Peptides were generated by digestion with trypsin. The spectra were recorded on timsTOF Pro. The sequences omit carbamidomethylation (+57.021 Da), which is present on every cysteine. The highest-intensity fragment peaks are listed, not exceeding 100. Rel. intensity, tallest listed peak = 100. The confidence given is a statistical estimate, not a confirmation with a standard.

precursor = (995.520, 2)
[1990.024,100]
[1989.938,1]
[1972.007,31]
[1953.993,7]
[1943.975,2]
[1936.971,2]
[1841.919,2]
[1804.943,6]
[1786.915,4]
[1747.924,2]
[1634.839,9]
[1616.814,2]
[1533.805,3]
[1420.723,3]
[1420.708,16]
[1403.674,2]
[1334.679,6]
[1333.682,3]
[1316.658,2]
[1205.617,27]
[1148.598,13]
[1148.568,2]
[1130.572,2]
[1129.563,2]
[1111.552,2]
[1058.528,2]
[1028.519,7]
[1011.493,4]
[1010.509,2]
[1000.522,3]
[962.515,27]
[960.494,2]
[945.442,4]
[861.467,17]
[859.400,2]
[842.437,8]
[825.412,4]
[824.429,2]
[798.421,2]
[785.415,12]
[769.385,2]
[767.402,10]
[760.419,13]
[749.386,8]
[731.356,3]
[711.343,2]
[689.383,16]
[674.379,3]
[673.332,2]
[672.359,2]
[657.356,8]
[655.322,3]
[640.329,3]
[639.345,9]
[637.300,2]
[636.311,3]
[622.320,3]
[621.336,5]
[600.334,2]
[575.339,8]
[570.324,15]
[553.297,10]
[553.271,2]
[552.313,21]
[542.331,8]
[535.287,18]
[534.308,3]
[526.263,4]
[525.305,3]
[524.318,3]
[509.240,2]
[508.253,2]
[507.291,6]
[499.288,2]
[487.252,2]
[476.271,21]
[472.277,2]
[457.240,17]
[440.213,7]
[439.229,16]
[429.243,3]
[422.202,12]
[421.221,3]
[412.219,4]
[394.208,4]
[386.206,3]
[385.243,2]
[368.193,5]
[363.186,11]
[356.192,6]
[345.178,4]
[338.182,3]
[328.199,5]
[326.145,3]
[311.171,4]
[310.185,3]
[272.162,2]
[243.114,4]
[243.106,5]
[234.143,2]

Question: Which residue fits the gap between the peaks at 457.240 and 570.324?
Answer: With a residue mass of 113.084, leucine or isoleucine (L/I) matches the gap of 113.084.

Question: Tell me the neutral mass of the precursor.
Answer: Take the m/z, subtract 1.00728, multiply what remains by 2, and you get 1989.025 Da.

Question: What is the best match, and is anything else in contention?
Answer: ANGLTISQGWTTANVLESK
Probability correct: 99%

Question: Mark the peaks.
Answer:
y2+	234.143
b3+	243.106
int(GLT)	272.162
a4+	328.199
b4-H2O+	338.182
y3-H2O+	345.178
b4+	356.192
y3+	363.186
int(GLTI)	385.243
int(NGLT)	386.206
a5+	429.243
b5-H2O+	439.229
b5-NH3+	440.213
b5+	457.240
y4+	476.271
a6+	542.331
b6-H2O+	552.313
b6-NH3+	553.297
b6+	570.324
y5+	575.339
b7-H2O+	639.345
b7-NH3+	640.329
b7+	657.356
y6-NH3+	672.359
y6+	689.383
y7+	760.419
y14++	767.402
b8+	785.415
b9-H2O+	824.429
b9-NH3+	825.412
b9+	842.437
y8+	861.467
y9+	962.515
a10+	1000.522
b10-H2O+	1010.509
b10-NH3+	1011.493
b10+	1028.519
b11-H2O+	1111.552
b11+	1129.563
b11+ isotope	1130.572
y10+	1148.598
y11+	1205.617
y12-NH3+	1316.658
y12+	1333.682
y13-NH3+	1403.674
y13+	1420.708
y15-H2O+	1616.814
y15+	1634.839
y16+	1747.924
y17+	1804.943
precursor+	1990.024

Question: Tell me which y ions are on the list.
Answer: y2, y3, y4, y5, y6, y7, y8, y9, y10, y11, y12, y13, y14, y15, y16 and y17.